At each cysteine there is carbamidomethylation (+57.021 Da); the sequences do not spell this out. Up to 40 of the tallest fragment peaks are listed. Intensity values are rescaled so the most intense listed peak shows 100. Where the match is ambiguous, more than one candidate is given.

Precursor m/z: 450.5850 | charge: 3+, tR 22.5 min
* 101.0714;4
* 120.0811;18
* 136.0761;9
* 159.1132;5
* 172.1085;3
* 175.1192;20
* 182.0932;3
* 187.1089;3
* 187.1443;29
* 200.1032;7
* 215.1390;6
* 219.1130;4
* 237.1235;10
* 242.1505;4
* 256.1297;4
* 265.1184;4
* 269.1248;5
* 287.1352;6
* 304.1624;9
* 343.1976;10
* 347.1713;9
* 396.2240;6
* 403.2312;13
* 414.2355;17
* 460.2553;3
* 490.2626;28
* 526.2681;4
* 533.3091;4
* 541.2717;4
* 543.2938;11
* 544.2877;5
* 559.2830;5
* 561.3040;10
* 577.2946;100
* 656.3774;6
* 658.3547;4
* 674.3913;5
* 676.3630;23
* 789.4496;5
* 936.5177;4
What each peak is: 101.0714 = Q immonium; 120.0811 = F immonium; 159.1132 = internal VS-28; 172.1085 = internal QA-28; 175.1192 = y1; 187.1089 = internal VS; 187.1443 = a2; 200.1032 = internal QA; 215.1390 = b2; 219.1130 = internal AF; 237.1235 = y4-17^2; 242.1505 = internal IQ; 287.1352 = y2-17; 304.1624 = y2; 343.1976 = b3; 347.1713 = internal QAF; 396.2240 = b4-18; 403.2312 = y3; 414.2355 = b4; 460.2553 = internal IQAF; 490.2626 = y4; 533.3091 = a5; 543.2938 = b5-18; 559.2830 = y5-18; 561.3040 = b5; 577.2946 = y5; 656.3774 = b6-18; 658.3547 = y6-18; 674.3913 = b6; 676.3630 = y6; 789.4496 = y7; 936.5177 = y8
Top candidate: TIQAFLVSSVER - 99%
PTMs: none
Precursor error: -1.4 ppm
Explained intensity: 91%
Cleavages seen: 10 of 11
Neutral mass: 1348.733 Da
Order not fixed by the main ion series: T1-I2

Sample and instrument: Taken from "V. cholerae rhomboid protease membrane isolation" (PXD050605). Taxon: Vibrio cholerae O1 biovar El Tor str. N16961. Experimental condition: strain: N16961; material: membrane fraction; fraction: gel band 10. Digestion protease: trypsin. The instrument used was Orbitrap Fusion Lumos.